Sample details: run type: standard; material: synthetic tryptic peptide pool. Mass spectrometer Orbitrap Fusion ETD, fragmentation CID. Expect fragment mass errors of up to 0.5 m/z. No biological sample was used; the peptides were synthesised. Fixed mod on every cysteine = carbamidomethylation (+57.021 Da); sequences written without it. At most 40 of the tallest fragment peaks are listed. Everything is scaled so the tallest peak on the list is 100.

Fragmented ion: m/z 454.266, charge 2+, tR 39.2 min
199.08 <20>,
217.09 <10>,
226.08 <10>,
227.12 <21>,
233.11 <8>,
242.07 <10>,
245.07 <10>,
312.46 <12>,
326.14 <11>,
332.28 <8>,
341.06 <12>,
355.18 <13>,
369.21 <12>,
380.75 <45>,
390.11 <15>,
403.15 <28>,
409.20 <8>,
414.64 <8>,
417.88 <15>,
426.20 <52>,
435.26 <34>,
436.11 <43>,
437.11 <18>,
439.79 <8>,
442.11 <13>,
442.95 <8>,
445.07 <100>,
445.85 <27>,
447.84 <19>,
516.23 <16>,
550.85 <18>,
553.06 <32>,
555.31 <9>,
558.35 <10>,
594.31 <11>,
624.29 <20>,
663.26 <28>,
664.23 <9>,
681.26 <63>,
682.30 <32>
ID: unknown